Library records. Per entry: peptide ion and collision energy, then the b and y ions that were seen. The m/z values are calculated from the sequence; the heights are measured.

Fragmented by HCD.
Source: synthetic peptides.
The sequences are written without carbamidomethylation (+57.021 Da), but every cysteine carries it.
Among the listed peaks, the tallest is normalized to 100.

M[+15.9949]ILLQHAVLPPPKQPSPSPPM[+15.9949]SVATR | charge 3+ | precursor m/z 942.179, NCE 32
Masse 1370.673, Int. 8 <y13> / Masse 1242.615, Int. 100 <y12> / Masse 1226.162, Int. 5 <y23^2> / Masse 1145.562, Int. 13 <y11> / Masse 1132.655, Int. 8 <b10> / Masse 1058.530, Int. 33 <y10> / Masse 1037.062, Int. 8 <y20^2> / Masse 1035.602, Int. 74 <b9> /
Masse 1001.543, Int. 5 <y19^2> / Masse 961.477, Int. 8 <y9> / Masse 952.009, Int. 8 <y18^2> / Masse 922.518, Int. 41 <b8> / Masse 895.467, Int. 72 <y17^2> / Masse 874.445, Int. 18 <y8> / Masse 846.941, Int. 18 <y16^2> / Masse 823.449, Int. 31 <b7> /
Masse 798.414, Int. 8 <y15^2> / Masse 791.961, Int. 28 <b14^2> / Masse 777.392, Int. 8 <y7> / Masse 752.412, Int. 13 <b6> / Masse 621.811, Int. 13 <y12^2> / Masse 615.353, Int. 10 <b5> / Masse 573.285, Int. 5 <y11^2> / Masse 566.831, Int. 15 <b10^2> /
Masse 529.769, Int. 18 <y10^2> / Masse 518.305, Int. 10 <b9^2> / Masse 487.295, Int. 5 <b4> / Masse 461.763, Int. 10 <b8^2> / Masse 437.726, Int. 33 <y8^2> / Masse 389.200, Int. 5 <y7^2> / Masse 374.211, Int. 28 <b3> / Masse 261.127, Int. 15 <b2> /
Masse 175.119, Int. 10 <y1>

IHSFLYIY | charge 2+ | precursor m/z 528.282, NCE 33
Masse 874.482, Int. 14 <b7> / Masse 761.398, Int. 94 <b6> / Masse 598.335, Int. 64 <b5> / Masse 485.251, Int. 24 <b4> / Masse 338.182, Int. 10 <b3> / Masse 295.165, Int. 19 <y2> / Masse 251.150, Int. 19 <b2> / Masse 182.081, Int. 100 <y1>

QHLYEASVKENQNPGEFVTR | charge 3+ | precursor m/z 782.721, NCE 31
Masse 1418.702, Int. 3 <y12> / Masse 1290.607, Int. 16 <y11> / Masse 1161.565, Int. 14 <y10> / Masse 1047.522, Int. 10 <y9> / Masse 1041.019, Int. 34 <y18^2> / Masse 984.477, Int. 41 <y17^2> / Masse 919.463, Int. 30 <y8> / Masse 902.945, Int. 16 <y16^2> /
Masse 838.424, Int. 13 <y15^2> / Masse 829.384, Int. 2 <b7> / Masse 805.420, Int. 100 <y7> / Masse 802.905, Int. 10 <y14^2> / Masse 771.371, Int. 22 <b13^2> / Masse 759.389, Int. 3 <y13^2> / Masse 742.352, Int. 2 <b6> / Masse 709.855, Int. 14 <y12^2> /
Masse 708.367, Int. 9 <y6> / Masse 651.346, Int. 3 <y5> / Masse 522.303, Int. 10 <y4> / Masse 403.214, Int. 9 <y7^2> / Masse 379.209, Int. 17 <b3> / Masse 375.235, Int. 3 <y3> / Masse 276.167, Int. 2 <y2> / Masse 266.125, Int. 19 <b2> /
Masse 175.119, Int. 9 <y1> / Masse 133.566, Int. 1 <b2^2>

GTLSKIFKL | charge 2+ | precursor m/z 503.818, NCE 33
Masse 875.535, Int. 5 <b8> / Masse 848.560, Int. 41 <y7> / Masse 747.440, Int. 27 <b7> / Masse 735.476, Int. 100 <y6> / Masse 648.444, Int. 26 <y5> / Masse 600.372, Int. 36 <b6> / Masse 520.349, Int. 21 <y4> / Masse 487.287, Int. 11 <b5> /
Masse 475.308, Int. 11 <y8^2> / Masse 438.271, Int. 9 <b8^2> / Masse 424.784, Int. 31 <y7^2> / Masse 407.265, Int. 33 <y3> / Masse 368.242, Int. 14 <y6^2> / Masse 359.193, Int. 15 <b4> / Masse 324.726, Int. 3 <y5^2> / Masse 272.160, Int. 7 <b3> /
Masse 260.197, Int. 47 <y2> / Masse 159.076, Int. 40 <b2> / Masse 132.102, Int. 22 <y1>

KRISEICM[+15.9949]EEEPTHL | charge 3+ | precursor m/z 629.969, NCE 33
Masse 1161.455, Int. 3 <y9> / Masse 1034.512, Int. 2 <b8> / Masse 1001.424, Int. 10 <y8> / Masse 887.477, Int. 8 <b7> / Masse 854.389, Int. 22 <y7> / Masse 810.374, Int. 3 <b13^2> / Masse 759.850, Int. 2 <b12^2> / Masse 727.446, Int. 43 <b6> /
Masse 725.346, Int. 22 <y6> / Masse 711.324, Int. 7 <b11^2> / Masse 646.802, Int. 8 <b10^2> / Masse 614.362, Int. 77 <b5> / Masse 596.304, Int. 15 <y5> / Masse 582.281, Int. 12 <b9^2> / Masse 581.231, Int. 10 <y9^2> / Masse 517.760, Int. 11 <b8^2> /
Masse 501.216, Int. 5 <y8^2> / Masse 485.319, Int. 4 <b4> / Masse 467.261, Int. 88 <y4> / Masse 444.242, Int. 22 <b7^2> / Masse 398.287, Int. 3 <b3> / Masse 370.208, Int. 16 <y3> / Masse 364.227, Int. 19 <b6^2> / Masse 307.685, Int. 12 <b5^2> /
Masse 285.203, Int. 8 <b2> / Masse 269.161, Int. 100 <y2> / Masse 234.134, Int. 9 <y4^2> / Masse 132.102, Int. 5 <y1>

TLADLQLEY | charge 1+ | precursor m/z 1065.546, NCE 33
Masse 755.430, Int. 7 <b7> / Masse 642.346, Int. 16 <b6> / Masse 552.266, Int. 3 <y4> / Masse 514.287, Int. 32 <b5> / Masse 424.208, Int. 3 <y3> / Masse 401.203, Int. 100 <b4> / Masse 311.124, Int. 4 <y2> / Masse 286.176, Int. 23 <b3> /
Masse 215.139, Int. 90 <b2> / Masse 182.081, Int. 6 <y1>

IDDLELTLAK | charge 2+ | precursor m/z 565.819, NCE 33
Masse 1017.546, Int. 100 <y9> / Masse 902.519, Int. 72 <y8> / Masse 800.404, Int. 3 <b7> / Masse 787.492, Int. 29 <y7> / Masse 674.408, Int. 56 <y6> / Masse 586.272, Int. 10 <b5> / Masse 545.366, Int. 42 <y5> / Masse 432.282, Int. 39 <y4> /
Masse 344.145, Int. 68 <b3> / Masse 331.234, Int. 25 <y3> / Masse 229.118, Int. 53 <b2> / Masse 218.150, Int. 23 <y2> / Masse 147.113, Int. 15 <y1>

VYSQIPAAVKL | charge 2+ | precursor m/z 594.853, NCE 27
Masse 1089.630, Int. 11 <y10> / Masse 929.509, Int. 6 <b9> / Masse 926.567, Int. 100 <y9> / Masse 839.535, Int. 11 <y8> / Masse 830.441, Int. 5 <b8> / Masse 711.476, Int. 26 <y7> / Masse 598.392, Int. 89 <y6> / Masse 591.314, Int. 12 <b5> /
Masse 545.319, Int. 6 <y10^2> / Masse 501.340, Int. 2 <y5> / Masse 478.230, Int. 11 <b4> / Masse 463.787, Int. 2 <y9^2> / Masse 430.302, Int. 4 <y4> / Masse 359.265, Int. 4 <y3> / Masse 350.171, Int. 6 <b3> / Masse 263.139, Int. 39 <b2> /
Masse 260.197, Int. 19 <y2> / Masse 132.102, Int. 7 <y1>

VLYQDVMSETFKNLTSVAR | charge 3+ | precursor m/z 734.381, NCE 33
Masse 1483.757, Int. 26 <y13> / Masse 1352.717, Int. 54 <y12> / Masse 1265.685, Int. 19 <y11> / Masse 1136.642, Int. 33 <y10> / Masse 1051.533, Int. 19 <y18^2> / Masse 1035.595, Int. 31 <y9> / Masse 994.991, Int. 92 <y17^2> / Masse 913.459, Int. 60 <y16^2> /
Masse 888.526, Int. 40 <y8> / Masse 849.417, Int. 100 <b7> / Masse 791.917, Int. 46 <y14^2> / Masse 760.431, Int. 55 <y7> / Masse 742.382, Int. 54 <y13^2> / Masse 676.862, Int. 31 <y12^2> / Masse 646.388, Int. 21 <y6> / Masse 619.309, Int. 7 <b5> /
Masse 568.825, Int. 7 <y10^2> / Masse 533.304, Int. 25 <y5> / Masse 432.257, Int. 12 <y4> / Masse 376.223, Int. 7 <b3> / Masse 246.156, Int. 6 <y2> / Masse 213.160, Int. 70 <b2> / Masse 175.119, Int. 19 <y1>

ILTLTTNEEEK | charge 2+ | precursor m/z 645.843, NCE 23
Masse 1177.595, Int. 7 <y10> / Masse 1064.511, Int. 100 <y9> / Masse 963.463, Int. 27 <y8> / Masse 850.379, Int. 56 <y7> / Masse 749.331, Int. 22 <y6> / Masse 648.284, Int. 7 <y5> / Masse 589.301, Int. 6 <y10^2> / Masse 542.355, Int. 4 <b5> /
Masse 534.241, Int. 2 <y4> / Masse 532.759, Int. 21 <y9^2> / Masse 482.235, Int. 1 <y8^2> / Masse 441.307, Int. 6 <b4> / Masse 405.198, Int. 2 <y3> / Masse 328.223, Int. 24 <b3> / Masse 276.155, Int. 3 <y2> / Masse 227.175, Int. 57 <b2> /
Masse 147.113, Int. 2 <y1>